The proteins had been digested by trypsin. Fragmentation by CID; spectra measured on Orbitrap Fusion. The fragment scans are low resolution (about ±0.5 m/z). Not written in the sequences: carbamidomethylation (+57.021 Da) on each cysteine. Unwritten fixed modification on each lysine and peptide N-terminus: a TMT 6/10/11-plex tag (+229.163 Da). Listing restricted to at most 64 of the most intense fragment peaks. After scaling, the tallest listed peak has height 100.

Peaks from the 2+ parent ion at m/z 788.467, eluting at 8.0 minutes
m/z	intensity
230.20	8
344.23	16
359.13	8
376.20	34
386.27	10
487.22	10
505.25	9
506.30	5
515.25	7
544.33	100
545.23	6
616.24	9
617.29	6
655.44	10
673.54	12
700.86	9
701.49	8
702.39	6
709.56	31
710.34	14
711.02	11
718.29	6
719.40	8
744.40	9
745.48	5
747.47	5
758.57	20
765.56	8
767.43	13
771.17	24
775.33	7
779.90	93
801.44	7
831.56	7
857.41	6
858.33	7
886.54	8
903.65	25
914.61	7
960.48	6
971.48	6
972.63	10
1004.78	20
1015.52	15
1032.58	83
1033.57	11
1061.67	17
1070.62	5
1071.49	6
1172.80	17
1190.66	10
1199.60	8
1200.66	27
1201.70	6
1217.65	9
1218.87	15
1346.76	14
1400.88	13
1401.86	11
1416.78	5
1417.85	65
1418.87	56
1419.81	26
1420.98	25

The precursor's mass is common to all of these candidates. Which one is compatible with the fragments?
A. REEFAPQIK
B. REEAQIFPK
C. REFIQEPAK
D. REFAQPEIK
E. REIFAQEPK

C fits best.

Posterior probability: 99%
Fragment annotation:
mz,ion
359.13,y1-NH3
376.20,y1
386.27,b1
487.22,a2
515.25,b2
544.33,y3
545.23,y3 M+1
655.44,y4-H2O
673.54,y4
747.47,a4
758.57,b4-NH3
775.33,b4
779.90,p-H2O 2+
801.44,y5
886.54,b5-NH3
903.65,b5
914.61,y6
1015.52,b6-NH3
1032.58,b6
1033.57,b6 M+1
1061.67,y7
1172.80,y8-H2O or a8
1190.66,y8
1200.66,b8
1201.70,b8 M+1